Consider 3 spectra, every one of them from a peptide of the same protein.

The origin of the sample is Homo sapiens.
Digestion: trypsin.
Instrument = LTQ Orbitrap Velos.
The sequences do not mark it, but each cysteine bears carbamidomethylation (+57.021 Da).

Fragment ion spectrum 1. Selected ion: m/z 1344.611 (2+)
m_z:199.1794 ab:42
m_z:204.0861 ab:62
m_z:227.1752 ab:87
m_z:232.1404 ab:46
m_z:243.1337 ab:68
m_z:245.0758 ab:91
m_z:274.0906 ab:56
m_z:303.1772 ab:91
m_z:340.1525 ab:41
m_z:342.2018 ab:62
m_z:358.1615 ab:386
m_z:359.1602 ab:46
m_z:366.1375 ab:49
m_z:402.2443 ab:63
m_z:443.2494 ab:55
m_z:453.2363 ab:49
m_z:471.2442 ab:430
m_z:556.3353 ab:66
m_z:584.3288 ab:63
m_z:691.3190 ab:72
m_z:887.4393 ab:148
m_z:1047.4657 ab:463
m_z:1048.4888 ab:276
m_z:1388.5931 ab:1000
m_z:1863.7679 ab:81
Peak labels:
199.1794  a(2)
227.1752  b(2)
232.1404  y(2)
243.1337  int(EL)
245.0758  int(DE)
303.1772  y(3)
340.1525  int(LDE-H2O)
342.2018  b(3)
358.1615  int(LDE)
402.2443  y(4)
443.2494  a(4)
453.2363  b(4)-H2O
471.2442  b(4)
556.3353  a(5)
584.3288  b(5)
691.3190  y(6)
887.4393  y(8)
1047.4657  y(9)
1388.5931  y(12)
1863.7679  y(16)
Possible peptides:
  ILDELLQTCVDPEDCPVCEVAGR | strong

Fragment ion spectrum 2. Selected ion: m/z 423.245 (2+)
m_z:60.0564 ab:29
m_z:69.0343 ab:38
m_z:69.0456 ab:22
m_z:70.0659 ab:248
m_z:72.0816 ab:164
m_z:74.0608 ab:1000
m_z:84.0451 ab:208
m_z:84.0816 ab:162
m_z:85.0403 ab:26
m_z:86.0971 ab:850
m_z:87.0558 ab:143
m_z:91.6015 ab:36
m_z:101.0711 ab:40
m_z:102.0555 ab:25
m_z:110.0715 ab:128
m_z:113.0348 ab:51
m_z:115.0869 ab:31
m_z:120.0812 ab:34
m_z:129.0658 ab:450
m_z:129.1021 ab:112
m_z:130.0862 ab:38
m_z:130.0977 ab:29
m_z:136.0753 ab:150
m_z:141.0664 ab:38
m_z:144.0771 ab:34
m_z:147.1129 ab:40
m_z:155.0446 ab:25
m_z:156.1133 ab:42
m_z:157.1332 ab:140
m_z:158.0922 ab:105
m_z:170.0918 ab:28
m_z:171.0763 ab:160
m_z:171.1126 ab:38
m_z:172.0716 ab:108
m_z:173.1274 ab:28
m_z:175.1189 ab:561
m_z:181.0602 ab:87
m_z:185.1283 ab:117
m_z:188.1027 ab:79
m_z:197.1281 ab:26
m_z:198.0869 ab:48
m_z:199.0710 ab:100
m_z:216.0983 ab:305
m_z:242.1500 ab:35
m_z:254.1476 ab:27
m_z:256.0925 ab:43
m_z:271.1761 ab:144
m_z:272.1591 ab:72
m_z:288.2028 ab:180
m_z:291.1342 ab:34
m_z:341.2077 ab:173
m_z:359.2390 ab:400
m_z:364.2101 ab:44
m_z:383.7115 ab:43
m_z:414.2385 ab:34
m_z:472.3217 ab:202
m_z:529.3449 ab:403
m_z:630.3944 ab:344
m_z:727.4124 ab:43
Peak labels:
74.0608  a(1)
86.0971  imm. L/I
87.0558  imm. N
157.1332  int(LA-CO)
158.0922  y(1)-NH3
171.1126  int(GL)
175.1189  y(1)
185.1283  int(LA)
188.1027  a(2)
198.0869  b(2)-H2O
199.0710  b(2)-NH3
216.0983  b(2)
242.1500  int(GLA)
254.1476  int(TGL-H2O)
271.1761  y(2)-NH3
272.1591  int(TGL)
288.2028  y(2)
359.2390  y(3)
364.2101  y(7)-NH3^2
414.2385  prec-H2O^2
472.3217  y(4)
529.3449  y(5)
630.3944  y(6)
727.4124  y(7)-NH3
Possible peptides:
  TNTGLALR | very strong

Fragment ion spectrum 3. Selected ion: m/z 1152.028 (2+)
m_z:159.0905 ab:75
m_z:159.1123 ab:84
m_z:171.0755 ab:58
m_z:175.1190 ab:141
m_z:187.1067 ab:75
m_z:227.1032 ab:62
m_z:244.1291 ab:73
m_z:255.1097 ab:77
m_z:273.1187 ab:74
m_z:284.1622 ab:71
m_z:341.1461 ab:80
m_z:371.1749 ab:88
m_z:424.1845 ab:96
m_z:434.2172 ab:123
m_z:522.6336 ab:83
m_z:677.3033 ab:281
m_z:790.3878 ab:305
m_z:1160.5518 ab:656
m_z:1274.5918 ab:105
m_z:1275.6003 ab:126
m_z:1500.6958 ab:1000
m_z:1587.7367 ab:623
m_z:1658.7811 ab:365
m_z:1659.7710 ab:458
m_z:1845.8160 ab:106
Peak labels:
159.0905  imm. W
159.1123  a(2)
175.1190  y(1)
187.1067  b(2)
227.1032  int(PE)
244.1291  b(3)
255.1097  int(GSQ-H2O)
273.1187  int(GSQ)
341.1461  int(PEN)
371.1749  int(PCL)
434.2172  y(3)
677.3033  y(5)
790.3878  y(6)
1160.5518  y(9)
1274.5918  y(10)
1275.6003  y(10) M+1
1500.6958  y(12)
1587.7367  y(13)
1658.7811  y(14)
1659.7710  y(14) M+1
Possible peptides:
  SVGSQWASPENPCLINECVR | very strong

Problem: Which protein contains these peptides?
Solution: von Willebrand factor (VWF, P04275).